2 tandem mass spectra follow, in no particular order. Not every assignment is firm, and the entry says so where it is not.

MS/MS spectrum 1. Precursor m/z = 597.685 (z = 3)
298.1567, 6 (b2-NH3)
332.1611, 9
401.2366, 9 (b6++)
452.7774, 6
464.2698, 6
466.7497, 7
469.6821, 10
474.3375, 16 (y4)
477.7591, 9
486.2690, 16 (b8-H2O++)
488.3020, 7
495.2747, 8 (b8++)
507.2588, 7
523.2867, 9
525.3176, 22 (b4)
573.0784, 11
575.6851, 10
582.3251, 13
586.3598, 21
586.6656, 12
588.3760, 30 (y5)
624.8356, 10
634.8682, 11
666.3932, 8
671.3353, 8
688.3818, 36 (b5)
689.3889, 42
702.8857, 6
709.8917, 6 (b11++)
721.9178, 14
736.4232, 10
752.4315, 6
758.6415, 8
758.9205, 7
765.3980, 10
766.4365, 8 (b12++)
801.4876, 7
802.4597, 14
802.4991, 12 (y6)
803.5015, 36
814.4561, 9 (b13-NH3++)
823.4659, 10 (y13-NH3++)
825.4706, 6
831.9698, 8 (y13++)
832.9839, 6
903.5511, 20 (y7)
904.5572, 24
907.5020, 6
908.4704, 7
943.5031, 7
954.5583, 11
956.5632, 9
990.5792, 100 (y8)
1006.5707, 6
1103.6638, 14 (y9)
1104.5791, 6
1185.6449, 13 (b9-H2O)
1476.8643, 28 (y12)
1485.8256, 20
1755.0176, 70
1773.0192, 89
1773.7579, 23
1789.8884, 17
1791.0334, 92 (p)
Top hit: KWPLYLSTK(hib)NTILK
Conf.: 90%
Calculated monoisotopic mass: 1790.0342 Da
Cleavages seen: 11 of 13
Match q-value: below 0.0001
Neutral mass: 1790.033 Da

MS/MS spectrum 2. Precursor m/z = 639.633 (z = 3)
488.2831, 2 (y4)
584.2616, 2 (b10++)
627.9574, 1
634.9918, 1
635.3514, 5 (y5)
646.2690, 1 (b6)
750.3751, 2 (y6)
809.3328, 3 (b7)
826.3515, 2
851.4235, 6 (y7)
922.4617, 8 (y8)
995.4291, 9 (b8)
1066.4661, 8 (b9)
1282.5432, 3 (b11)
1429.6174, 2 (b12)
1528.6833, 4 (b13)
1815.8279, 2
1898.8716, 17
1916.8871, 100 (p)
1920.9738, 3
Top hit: HAHGDQYK(cm)ATDFVVDR
Conf.: 75%
Neutral mass: 1915.877 Da

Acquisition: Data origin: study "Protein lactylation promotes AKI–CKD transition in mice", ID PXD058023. Sample origin: Mus musculus. Proteolysis was carried out with trypsin. The instrument in this experiment was timsTOF Pro. Where isotope peaks gave a fragment's charge, it was converted to its singly charged m/z.